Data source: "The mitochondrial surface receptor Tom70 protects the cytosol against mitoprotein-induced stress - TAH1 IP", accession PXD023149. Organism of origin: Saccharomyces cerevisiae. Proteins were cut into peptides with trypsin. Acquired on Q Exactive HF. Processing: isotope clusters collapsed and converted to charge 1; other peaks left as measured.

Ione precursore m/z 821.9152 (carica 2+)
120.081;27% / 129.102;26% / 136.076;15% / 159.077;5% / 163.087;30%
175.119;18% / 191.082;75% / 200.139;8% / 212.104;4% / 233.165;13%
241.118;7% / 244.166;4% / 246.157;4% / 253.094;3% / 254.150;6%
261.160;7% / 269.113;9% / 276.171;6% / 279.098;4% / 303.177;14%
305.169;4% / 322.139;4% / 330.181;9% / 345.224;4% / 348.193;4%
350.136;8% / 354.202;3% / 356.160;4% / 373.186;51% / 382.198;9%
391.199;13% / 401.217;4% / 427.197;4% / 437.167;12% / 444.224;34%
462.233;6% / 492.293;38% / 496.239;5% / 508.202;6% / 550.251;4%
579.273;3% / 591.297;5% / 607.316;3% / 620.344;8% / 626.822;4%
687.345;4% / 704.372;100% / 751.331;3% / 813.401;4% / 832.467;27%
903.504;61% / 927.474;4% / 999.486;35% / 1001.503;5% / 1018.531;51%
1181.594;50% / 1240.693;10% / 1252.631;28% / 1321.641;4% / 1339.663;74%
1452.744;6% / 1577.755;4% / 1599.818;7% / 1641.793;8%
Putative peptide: [Carbamyl]-FISAYDAKPDFVAR
Certainty: 90%
Other contenders: none close
PTMs: carbamylation on the N-terminus
Calculated monoisotopic mass: 1641.8151 Da
Error: +0.5 ppm
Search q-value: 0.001
Protein's organism: Saccharomyces cerevisiae
Order not fixed by the main ion series: none
Labelled peaks:
- 120.081: F immonium
- 136.076: Y immonium
- 159.077: int. SA
- 163.087: a1
- 175.119: y1
- 191.082: b1
- 200.139: int. AK
- 246.157: y2
- 276.171: a2
- 279.098: int. YD
- 322.139: int. SAY
- 345.224: y3
- 350.136: int. AYD
- 373.186: b3-H2O
- 391.199: b3
- 437.167: int. SAYD
- 444.224: b4-H2O
- 462.233: b4
- 492.293: y4
- 591.297: y10^2+
- 607.316: y5
- 626.822: y11^2+
- 687.345: y6-NH3
- 704.372: y6
- 813.401: p-NH3^2+
- 832.467: y7
- 903.504: y8
- 1001.503: y9-NH3
- 1018.531: y9
- 1181.594: y10
- 1252.631: y11
- 1339.663: y12
- 1452.744: y13